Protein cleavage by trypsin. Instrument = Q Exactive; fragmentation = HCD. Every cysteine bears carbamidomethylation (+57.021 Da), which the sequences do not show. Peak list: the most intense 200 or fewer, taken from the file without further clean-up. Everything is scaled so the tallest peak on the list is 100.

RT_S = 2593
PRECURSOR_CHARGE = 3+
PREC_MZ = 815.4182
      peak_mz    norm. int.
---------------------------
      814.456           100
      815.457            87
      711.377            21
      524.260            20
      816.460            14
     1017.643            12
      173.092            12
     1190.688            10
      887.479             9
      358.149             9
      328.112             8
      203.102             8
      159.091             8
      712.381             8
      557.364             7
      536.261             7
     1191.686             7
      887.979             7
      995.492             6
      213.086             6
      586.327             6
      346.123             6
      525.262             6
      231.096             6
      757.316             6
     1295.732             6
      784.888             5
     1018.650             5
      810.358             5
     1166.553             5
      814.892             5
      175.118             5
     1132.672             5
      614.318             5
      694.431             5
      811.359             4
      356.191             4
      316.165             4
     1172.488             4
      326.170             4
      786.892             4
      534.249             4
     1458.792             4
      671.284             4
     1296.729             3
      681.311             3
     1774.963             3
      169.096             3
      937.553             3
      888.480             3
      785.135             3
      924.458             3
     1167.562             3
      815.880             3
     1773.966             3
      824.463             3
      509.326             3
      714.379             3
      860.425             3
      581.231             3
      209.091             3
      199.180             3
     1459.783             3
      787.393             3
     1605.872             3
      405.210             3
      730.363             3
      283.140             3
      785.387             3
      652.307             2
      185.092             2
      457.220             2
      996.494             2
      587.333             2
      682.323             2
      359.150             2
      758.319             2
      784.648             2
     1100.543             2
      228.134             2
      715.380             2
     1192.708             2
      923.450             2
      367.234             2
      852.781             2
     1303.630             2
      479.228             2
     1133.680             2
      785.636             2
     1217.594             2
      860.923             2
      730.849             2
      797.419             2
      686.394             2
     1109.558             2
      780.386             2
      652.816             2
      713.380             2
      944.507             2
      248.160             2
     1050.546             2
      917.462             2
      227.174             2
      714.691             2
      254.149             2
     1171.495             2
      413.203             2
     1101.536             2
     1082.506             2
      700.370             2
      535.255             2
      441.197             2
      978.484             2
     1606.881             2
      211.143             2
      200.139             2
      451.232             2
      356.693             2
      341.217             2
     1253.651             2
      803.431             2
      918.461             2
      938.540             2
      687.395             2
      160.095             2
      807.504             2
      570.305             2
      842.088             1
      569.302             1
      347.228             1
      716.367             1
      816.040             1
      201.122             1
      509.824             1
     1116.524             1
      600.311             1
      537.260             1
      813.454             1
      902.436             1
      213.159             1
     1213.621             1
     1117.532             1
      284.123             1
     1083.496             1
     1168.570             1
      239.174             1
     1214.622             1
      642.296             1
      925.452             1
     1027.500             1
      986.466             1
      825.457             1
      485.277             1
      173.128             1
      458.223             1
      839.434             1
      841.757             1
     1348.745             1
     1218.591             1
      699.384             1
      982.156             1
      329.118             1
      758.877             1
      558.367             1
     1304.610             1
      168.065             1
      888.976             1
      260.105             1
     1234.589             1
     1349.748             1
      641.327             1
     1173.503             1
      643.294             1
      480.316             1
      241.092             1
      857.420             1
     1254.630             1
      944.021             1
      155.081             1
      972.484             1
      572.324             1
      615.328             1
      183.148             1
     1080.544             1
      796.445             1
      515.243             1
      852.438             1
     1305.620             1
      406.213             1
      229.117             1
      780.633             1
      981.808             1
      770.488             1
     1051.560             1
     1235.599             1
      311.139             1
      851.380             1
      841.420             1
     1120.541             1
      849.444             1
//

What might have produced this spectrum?
TEDPDLPAFYYDPLIHPIVTK
How sure: 0.99

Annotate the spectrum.
1017.643 (y9), 887.479 (y15 2+), 328.112 (b3-H2O), 203.102 (a2), 557.364 (y5), 887.979 (y15 2+ M+1), 213.086 (b2-H2O), 346.123 (b3), 231.096 (b2), 757.316 (internal PAFYYD), 1295.732 (y11), 1018.650 (y9 M+1), 1132.672 (y10), 694.431 (y6), 316.165 (internal PAF), 326.170 (internal PDL), 1458.792 (y12), 671.284 (b6), 1296.729 (y11 M+1), 1774.963 (y15 M+1), 888.480 (y15 2+ M+2), 1773.966 (y15), 509.326 (y9 2+), 1459.783 (y12 M+1), 1605.872 (y13), 758.319 (internal PAFYYD M+1), 479.228 (internal PAFY), 1133.680 (y10 M+1), 248.160 (y2), 441.197 (internal DPDL), 1606.881 (y13 M+1), 803.431 (y13 2+), 807.504 (y7), 347.228 (y3), 509.824 (y9 2+ M+1), 329.118 (b3-H2O M+1), 558.367 (y5 M+1), 888.976 (y15 2+ M+3), 641.327 (internal PDLPAF), 643.294 (a6), 944.021 (y16 2+)